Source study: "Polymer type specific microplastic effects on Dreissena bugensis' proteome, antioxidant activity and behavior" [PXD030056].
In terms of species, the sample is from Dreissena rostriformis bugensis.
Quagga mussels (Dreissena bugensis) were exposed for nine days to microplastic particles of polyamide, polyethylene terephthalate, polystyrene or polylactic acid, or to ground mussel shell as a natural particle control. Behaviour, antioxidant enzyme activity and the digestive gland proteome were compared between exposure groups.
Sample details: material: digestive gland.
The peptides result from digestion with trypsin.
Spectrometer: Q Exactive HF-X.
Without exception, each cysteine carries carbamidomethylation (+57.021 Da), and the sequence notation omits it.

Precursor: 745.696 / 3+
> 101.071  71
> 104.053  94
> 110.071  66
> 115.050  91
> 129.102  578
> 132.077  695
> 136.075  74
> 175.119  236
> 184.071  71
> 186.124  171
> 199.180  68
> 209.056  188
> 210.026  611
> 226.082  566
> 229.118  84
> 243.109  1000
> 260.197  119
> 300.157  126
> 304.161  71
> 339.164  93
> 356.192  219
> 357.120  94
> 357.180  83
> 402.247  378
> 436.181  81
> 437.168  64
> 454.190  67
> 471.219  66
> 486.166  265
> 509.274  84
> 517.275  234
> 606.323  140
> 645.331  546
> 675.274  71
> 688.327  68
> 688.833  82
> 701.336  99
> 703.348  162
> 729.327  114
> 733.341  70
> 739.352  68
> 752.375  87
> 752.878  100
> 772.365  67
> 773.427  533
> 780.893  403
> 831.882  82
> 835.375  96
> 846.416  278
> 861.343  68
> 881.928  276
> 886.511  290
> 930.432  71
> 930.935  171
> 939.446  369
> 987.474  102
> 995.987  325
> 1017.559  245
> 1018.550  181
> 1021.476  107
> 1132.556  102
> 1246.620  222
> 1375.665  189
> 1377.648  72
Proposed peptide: MFNPANSRAELGSREGDNIR picked at isotope +1
Match confidence: about even
Neutral mass: 2234.066 Da (M+1 peak)
Identified fragments:
> 101.071  71 none
> 104.053  94 imm. M
> 110.071  66 none
> 115.050  91 none
> 129.102  578 none
> 132.077  695 none
> 136.075  74 none
> 175.119  236 y(1)
> 184.071  71 none
> 186.124  171 none
> 199.180  68 none
> 209.056  188 none
> 210.026  611 none
> 226.082  566 none
> 229.118  84 none
> 243.109  1000 none
> 260.197  119 none
> 300.157  126 none
> 304.161  71 none
> 339.164  93 none
> 356.192  219 none
> 357.120  94 none
> 357.180  83 none
> 402.247  378 y(3)
> 436.181  81 none
> 437.168  64 none
> 454.190  67 none
> 471.219  66 none
> 486.166  265 none
> 509.274  84 none
> 517.275  234 y(4)
> 606.323  140 none
> 645.331  546 none
> 675.274  71 none
> 688.327  68 b(13) 2+
> 688.833  82 b(13) 2+ isotope
> 701.336  99 none
> 703.348  162 y(6)
> 729.327  114 none
> 733.341  70 none
> 739.352  68 precursor-H2O 3+
> 752.375  87 none
> 752.878  100 none
> 772.365  67 none
> 773.427  533 none
> 780.893  403 none
> 831.882  82 none
> 835.375  96 none
> 846.416  278 none
> 861.343  68 none
> 881.928  276 none
> 886.511  290 none
> 930.432  71 none
> 930.935  171 none
> 939.446  369 none
> 987.474  102 none
> 995.987  325 none
> 1017.559  245 none
> 1018.550  181 none
> 1021.476  107 b(19)-H2O 2+
> 1132.556  102 none
> 1246.620  222 none
> 1375.665  189 b(13)
> 1377.648  72 none